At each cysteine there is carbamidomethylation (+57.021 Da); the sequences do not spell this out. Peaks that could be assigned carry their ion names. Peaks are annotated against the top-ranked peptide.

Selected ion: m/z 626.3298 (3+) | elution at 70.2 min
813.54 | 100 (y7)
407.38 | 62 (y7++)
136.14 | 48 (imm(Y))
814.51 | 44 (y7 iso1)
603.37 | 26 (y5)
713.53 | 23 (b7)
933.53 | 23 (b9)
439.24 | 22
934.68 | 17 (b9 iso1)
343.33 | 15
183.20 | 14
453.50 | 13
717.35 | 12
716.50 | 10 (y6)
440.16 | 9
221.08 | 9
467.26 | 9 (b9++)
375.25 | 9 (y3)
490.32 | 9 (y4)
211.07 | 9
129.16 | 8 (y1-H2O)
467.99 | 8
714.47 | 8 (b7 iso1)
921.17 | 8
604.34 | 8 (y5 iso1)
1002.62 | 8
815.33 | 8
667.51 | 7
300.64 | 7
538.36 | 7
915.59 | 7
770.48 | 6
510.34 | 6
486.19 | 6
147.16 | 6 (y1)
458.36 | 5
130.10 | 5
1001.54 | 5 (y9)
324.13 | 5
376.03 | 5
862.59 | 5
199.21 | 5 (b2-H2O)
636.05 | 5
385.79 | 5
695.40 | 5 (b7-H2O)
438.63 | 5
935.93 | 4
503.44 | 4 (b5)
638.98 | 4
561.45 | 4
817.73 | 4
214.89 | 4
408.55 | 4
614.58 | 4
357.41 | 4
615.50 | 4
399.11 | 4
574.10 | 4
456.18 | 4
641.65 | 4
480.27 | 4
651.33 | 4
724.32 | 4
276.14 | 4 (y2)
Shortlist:
  TDKASPIYGMPILDVEK: 0.99
Calculated monoisotopic mass: 1875.9652 Da | Explained intensity: 60% | Protein match: NAD(P) transhydrogenase subunit beta (pntB, A0A1S1P869) | Residues: 404-420 | Organism: Methylorubrum extorquens | Observed mass: 1875.968 Da

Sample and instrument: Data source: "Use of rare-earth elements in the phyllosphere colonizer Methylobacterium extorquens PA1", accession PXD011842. Sample origin: Methylorubrum extorquens PA1. Recorded for this sample: strain: PA1; material: bacterial cells. Cleavage enzyme: trypsin. Mass spectrometer Orbitrap Fusion, fragmentation HCD. Low-resolution MS/MS; allow 0.5 m/z on fragment masses.